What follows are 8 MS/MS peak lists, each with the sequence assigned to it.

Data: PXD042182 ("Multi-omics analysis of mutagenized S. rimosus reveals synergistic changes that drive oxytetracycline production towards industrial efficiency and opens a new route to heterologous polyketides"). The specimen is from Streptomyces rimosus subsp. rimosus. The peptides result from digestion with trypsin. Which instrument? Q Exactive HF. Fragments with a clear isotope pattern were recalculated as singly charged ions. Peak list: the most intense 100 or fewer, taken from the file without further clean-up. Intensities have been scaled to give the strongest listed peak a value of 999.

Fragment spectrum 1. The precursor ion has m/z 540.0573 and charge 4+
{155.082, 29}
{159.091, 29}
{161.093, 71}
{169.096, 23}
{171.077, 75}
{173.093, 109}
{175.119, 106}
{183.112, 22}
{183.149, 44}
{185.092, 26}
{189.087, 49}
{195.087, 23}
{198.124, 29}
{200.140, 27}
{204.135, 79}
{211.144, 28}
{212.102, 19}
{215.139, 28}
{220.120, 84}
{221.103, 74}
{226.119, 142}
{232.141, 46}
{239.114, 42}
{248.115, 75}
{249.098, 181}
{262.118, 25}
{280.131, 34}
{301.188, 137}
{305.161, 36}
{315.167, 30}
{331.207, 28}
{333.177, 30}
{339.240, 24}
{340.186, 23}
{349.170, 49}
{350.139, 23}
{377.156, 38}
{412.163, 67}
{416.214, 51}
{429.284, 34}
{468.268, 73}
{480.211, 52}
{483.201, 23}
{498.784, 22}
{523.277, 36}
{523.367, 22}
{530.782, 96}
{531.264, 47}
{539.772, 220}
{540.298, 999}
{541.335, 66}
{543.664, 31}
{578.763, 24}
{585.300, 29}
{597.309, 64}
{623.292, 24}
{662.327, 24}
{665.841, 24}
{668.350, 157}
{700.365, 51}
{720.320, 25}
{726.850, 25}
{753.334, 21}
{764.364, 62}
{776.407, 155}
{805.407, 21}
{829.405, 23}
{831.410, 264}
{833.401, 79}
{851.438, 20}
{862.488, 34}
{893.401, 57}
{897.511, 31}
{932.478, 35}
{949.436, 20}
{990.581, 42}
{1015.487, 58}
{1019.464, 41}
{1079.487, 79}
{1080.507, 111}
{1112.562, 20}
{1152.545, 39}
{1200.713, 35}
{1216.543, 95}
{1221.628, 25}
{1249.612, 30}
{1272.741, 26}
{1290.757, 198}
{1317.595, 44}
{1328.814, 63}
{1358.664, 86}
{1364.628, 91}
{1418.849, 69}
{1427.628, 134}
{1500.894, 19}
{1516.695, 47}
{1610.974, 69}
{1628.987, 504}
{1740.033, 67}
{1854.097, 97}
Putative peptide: STDPQPIKPPRPVVTDKPGK
Match confidence: strong
PTMs: none
Intensity explained: 21%
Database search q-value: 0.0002
Residues whose order the peaks leave open: S1-T2, P4-Q5, P6-I7, P9-D16, G19-K20
Annotated peaks: 204.135 is y2 | 301.188 is y3 | 429.284 is y4 | 1290.757 is y12 | 1418.849 is y13 | 1628.987 is y15 | 543.664 is y15+++ | 1854.097 is y17 | 189.087 is b2 | 1272.741 is y12-H2O | 1610.974 is y15-H2O | 1740.033 is y16-NH3 | 171.077 is b2-H2O | 161.093 is a2 | 339.240 is int. PIK

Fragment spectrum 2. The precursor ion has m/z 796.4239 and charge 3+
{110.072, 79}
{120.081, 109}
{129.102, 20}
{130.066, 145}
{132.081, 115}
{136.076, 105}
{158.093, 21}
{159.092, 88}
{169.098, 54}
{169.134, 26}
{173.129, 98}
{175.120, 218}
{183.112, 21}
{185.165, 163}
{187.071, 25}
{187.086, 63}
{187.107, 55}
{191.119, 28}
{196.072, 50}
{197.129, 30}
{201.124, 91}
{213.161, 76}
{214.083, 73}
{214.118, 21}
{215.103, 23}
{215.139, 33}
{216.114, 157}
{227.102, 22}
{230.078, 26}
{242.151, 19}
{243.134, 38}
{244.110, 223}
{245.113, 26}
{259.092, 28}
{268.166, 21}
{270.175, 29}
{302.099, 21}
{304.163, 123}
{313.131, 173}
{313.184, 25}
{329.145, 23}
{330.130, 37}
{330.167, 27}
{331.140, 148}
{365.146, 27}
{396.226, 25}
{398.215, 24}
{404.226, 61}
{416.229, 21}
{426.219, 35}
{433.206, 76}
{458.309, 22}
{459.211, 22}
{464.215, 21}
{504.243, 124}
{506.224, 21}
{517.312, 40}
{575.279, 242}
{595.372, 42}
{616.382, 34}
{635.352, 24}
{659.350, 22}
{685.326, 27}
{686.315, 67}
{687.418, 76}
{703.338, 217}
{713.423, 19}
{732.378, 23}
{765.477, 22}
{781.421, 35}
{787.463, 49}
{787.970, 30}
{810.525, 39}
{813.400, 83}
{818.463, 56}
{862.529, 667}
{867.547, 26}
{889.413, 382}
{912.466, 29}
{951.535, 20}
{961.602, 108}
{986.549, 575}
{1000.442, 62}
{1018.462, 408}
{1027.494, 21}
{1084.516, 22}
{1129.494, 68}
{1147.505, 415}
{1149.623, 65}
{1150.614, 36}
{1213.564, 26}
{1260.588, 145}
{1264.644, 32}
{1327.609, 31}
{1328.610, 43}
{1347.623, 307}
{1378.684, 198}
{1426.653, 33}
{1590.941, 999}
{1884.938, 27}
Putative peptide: VPESASIEVDGENVVPAVHAVLR
Match confidence: very strong
PTMs: none
Intensity explained: 16%
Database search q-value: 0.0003
Residues whose order the peaks leave open: V1-P2, E3-E8, A17-V18, A20-L22
Annotated peaks: 175.120 is y1 | 458.309 is y4 | 595.372 is y5 | 765.477 is y7 | 862.529 is y8 | 961.602 is y9 | 197.129 is b2 | 813.400 is b8 | 912.466 is b9 | 1027.494 is b10 | 1084.516 is b11 | 1213.564 is b12 | 1327.609 is b13 | 1426.653 is b14 | 158.093 is y1-NH3 | 169.134 is a2 | 110.072 is immonium H | 1328.610 is b13 isotope

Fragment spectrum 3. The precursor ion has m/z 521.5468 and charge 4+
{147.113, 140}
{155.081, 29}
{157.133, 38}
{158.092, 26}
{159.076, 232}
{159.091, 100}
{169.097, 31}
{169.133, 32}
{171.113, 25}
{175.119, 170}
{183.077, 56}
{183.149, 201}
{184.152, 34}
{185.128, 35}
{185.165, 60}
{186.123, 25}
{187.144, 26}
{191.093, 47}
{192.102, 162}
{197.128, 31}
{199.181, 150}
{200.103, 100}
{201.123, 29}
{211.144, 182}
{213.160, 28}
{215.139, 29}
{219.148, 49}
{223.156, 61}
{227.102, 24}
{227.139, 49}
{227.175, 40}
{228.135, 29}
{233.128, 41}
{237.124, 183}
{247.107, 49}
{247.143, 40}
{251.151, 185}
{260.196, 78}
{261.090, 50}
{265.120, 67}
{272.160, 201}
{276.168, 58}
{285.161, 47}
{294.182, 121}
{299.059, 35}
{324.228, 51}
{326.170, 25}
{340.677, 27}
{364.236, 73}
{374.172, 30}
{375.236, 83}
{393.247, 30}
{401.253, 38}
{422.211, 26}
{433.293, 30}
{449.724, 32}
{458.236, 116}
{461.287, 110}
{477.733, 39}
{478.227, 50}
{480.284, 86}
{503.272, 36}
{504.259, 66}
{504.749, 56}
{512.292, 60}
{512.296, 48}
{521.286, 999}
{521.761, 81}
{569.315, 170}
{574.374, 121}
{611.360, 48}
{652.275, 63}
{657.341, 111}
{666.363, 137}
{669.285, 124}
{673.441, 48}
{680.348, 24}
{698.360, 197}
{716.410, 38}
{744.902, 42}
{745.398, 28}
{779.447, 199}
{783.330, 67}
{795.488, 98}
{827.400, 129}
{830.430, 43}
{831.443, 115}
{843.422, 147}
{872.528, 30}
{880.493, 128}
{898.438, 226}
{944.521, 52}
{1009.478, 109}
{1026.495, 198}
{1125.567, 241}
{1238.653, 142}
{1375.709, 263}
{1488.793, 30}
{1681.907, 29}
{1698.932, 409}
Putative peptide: SALLPLLHLVQAEEGHVTR
Match confidence: very strong
PTMs: none
Intensity explained: 39%
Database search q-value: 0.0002
Residues whose order the peaks leave open: S1-A2, P5-L6
Annotated peaks: 175.119 is y1 | 276.168 is y2 | 375.236 is y3 | 512.292 is y4 | 569.315 is y5 | 285.161 is y5++ | 698.360 is y6 | 827.400 is y7 | 898.438 is y8 | 449.724 is y8++ | 1026.495 is y9 | 1125.567 is y10 | 1238.653 is y11 | 1375.709 is y12 | 1488.793 is y13 | 744.902 is y13++ | 1698.932 is y15 | 159.076 is b2 | 272.160 is b3 | 158.092 is y1-NH3 | 680.348 is y6-H2O | 340.677 is y6-H2O++ | 1009.478 is y9-NH3 | 504.749 is y9-H2O++ | 1681.907 is y15-NH3 | 324.228 is int. LLP | 364.236 is int. LLH | 461.287 is int. PLLH | 574.374 is int. PLLHL | 673.441 is int. PLLHLV | 745.398 is y13++ isotope

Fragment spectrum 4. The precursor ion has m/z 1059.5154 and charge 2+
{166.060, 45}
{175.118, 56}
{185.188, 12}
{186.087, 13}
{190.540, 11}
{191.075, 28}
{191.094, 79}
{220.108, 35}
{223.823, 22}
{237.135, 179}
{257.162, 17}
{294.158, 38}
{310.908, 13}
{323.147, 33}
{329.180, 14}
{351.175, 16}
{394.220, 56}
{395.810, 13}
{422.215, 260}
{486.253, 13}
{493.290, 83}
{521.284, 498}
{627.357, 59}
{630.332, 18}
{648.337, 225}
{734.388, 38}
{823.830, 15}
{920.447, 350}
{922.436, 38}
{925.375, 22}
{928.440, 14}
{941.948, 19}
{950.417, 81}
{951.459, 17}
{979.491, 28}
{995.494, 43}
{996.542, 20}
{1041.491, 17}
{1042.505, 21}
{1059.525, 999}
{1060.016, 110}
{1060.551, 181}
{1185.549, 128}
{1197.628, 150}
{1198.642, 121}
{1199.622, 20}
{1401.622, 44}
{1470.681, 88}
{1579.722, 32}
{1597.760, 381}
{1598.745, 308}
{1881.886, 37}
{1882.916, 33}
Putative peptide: VHGGAVPVSEPSSHEPGFEAK
Match confidence: strong
PTMs: none
Intensity explained: 61%
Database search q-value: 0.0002
Residues whose order the peaks leave open: V1-H2, P7-V8, S9-E10, P11-E15, P16-K21
Annotated peaks: 648.337 is y6 | 1185.549 is y11 | 1401.622 is y13 | 1597.760 is y15 | 1881.886 is y19 | 237.135 is b2 | 294.158 is b3 | 351.175 is b4 | 422.215 is b5 | 521.284 is b6 | 1470.681 is b15 | 329.180 is y3-H2O | 630.332 is y6-H2O | 1579.722 is y15-H2O | 941.948 is b19-H2O++ | 394.220 is a5 | 493.290 is a6 | 1059.525 is precursor++ | 186.087 is int. GGA | 323.147 is int. HGGA

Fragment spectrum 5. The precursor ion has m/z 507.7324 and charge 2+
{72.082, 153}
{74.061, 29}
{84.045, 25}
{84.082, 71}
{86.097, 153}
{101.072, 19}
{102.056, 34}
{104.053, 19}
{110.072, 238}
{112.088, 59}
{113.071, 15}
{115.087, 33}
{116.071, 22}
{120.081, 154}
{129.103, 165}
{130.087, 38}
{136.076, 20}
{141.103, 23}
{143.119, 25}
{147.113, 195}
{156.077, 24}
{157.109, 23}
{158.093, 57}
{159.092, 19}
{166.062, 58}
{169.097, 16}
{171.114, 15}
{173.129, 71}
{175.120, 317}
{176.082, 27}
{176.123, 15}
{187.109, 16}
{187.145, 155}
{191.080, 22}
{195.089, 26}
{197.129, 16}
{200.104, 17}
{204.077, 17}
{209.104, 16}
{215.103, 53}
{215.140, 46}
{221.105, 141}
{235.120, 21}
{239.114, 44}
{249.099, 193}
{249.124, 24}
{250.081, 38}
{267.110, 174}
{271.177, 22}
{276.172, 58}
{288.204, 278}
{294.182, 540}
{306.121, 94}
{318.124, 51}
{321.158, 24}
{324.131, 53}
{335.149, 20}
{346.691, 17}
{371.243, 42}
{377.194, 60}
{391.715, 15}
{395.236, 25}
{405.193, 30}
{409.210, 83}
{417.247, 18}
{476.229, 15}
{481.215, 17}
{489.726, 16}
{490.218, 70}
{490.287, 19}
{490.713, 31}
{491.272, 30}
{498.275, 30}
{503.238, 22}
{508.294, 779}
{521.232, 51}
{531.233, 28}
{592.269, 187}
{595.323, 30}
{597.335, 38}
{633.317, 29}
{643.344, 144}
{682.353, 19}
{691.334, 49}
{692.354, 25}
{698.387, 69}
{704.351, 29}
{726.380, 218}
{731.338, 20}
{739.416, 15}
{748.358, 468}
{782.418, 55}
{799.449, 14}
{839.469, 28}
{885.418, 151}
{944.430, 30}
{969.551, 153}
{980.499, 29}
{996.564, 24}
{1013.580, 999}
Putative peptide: EHGVAWC[+57.0215]R
Match confidence: very strong
PTMs: carbamidomethylation on C7
Intensity explained: 30%
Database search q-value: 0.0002
Residues whose order the peaks leave open: none
Annotated peaks: 175.120 is y1 | 335.149 is y2 | 521.232 is y3 | 592.269 is y4 | 691.334 is y5 | 748.358 is y6 | 885.418 is y7 | 267.110 is b2 | 324.131 is b3 | 157.109 is y1-H2O | 158.093 is y1-NH3 | 318.124 is y2-NH3 | 731.338 is y6-NH3 | 249.099 is b2-H2O | 306.121 is b3-H2O | 405.193 is b4-H2O | 476.229 is b5-H2O | 102.056 is a1 | 239.114 is a2 | 72.082 is immonium V | 84.045 is immonium E-H2O | 110.072 is immonium H | 112.088 is immonium R-NH3 | 159.092 is immonium W | 176.123 is y1 isotope

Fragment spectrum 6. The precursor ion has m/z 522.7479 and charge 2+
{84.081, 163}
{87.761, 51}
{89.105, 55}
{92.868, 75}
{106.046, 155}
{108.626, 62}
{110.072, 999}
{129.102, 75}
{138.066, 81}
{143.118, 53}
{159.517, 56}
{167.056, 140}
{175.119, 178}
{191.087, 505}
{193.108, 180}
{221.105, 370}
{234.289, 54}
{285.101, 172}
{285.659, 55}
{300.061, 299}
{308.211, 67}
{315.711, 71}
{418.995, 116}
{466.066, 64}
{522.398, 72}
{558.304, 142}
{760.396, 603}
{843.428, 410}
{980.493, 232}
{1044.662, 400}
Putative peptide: HM[+15.9949]TTPNTAR
Match confidence: strong
PTMs: oxidation on M2
Intensity explained: 48%
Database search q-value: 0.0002
Residues whose order the peaks leave open: H1-M2, P5-A8
Annotated peaks: 175.119 is y1 | 558.304 is y5 | 760.396 is y7 | 285.101 is b2 | 843.428 is y8-CH4SO | 221.105 is b2-CH4SO | 110.072 is immonium H

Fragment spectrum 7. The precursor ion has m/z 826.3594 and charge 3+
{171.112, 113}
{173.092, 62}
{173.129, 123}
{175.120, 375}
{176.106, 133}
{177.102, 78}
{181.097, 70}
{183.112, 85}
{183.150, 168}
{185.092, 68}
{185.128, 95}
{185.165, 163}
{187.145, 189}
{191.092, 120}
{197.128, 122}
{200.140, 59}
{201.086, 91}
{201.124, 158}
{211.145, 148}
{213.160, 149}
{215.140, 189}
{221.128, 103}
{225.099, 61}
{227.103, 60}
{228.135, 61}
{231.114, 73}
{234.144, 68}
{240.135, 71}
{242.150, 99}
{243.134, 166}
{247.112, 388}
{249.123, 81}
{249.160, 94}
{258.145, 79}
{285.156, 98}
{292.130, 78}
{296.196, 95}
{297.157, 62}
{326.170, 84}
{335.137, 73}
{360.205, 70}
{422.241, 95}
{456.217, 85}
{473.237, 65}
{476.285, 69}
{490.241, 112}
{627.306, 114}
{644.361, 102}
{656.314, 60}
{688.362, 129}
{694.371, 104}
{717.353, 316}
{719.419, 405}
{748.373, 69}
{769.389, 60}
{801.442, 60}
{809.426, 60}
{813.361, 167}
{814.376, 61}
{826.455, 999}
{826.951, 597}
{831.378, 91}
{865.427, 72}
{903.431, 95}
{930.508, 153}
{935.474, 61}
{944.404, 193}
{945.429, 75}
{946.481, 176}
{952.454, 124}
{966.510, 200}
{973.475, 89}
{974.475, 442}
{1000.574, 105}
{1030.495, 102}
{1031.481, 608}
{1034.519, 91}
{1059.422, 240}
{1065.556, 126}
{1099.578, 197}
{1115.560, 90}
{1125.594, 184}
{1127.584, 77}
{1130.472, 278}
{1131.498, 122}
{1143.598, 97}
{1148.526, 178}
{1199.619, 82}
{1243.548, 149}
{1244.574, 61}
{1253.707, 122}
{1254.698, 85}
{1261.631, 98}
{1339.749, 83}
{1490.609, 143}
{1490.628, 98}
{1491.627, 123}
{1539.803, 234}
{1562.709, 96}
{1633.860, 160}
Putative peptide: FTYQNYGLSC[+57.0215]LADMGEHWER
Match confidence: very strong
PTMs: carbamidomethylation on C10
Intensity explained: 14%
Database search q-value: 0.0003
Residues whose order the peaks leave open: F1-T2, Y3-L8, S9-C10, G15-E16, W18-E19
Annotated peaks: 175.120 is y1 | 490.241 is y3 | 627.306 is y4 | 813.361 is y6 | 944.404 is y7 | 1059.422 is y8 | 1130.472 is y9 | 1243.548 is y10 | 1490.609 is y12 | 249.123 is b2 | 231.114 is b2-H2O | 221.128 is a2

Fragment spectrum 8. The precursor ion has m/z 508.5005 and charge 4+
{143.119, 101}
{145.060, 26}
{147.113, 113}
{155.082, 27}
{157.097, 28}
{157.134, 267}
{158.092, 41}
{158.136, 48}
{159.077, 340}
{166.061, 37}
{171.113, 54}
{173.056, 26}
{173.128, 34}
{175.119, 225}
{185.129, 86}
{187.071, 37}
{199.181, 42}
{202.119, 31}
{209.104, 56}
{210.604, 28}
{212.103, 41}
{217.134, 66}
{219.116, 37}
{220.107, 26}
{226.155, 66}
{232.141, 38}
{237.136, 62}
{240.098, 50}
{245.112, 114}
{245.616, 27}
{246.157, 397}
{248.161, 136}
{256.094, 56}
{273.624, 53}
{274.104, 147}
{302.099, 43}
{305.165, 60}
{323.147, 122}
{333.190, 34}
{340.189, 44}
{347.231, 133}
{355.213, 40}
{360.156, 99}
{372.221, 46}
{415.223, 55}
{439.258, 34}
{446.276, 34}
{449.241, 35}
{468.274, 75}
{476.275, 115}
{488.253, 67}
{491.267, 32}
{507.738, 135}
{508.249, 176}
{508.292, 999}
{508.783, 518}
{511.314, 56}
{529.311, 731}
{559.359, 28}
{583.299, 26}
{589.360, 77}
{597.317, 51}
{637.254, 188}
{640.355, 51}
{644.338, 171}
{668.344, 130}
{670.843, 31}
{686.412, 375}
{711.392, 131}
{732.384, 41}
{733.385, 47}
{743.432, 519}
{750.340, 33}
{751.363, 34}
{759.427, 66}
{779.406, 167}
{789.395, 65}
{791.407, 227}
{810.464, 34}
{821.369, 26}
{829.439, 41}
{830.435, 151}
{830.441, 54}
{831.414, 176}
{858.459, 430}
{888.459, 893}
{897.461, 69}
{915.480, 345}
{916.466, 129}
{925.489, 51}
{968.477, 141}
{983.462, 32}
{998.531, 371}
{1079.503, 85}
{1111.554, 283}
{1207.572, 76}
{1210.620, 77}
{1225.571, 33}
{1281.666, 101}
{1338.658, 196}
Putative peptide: HANPC[+57.0215]GIAVGEDVAEAHRK
Match confidence: strong
PTMs: carbamidomethylation on C5
Intensity explained: 10%
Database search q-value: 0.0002
Residues whose order the peaks leave open: H1-A2, C5-G6, G10-E11, A16-R18
Annotated peaks: 147.113 is y1 | 511.314 is y4 | 640.355 is y5 | 711.392 is y6 | 810.464 is y7 | 925.489 is y8 | 1111.554 is y10 | 1210.620 is y11 | 1281.666 is y12 | 209.104 is b2 | 323.147 is b3 | 210.604 is b4++ | 637.254 is b6 | 750.340 is b7 | 821.369 is b8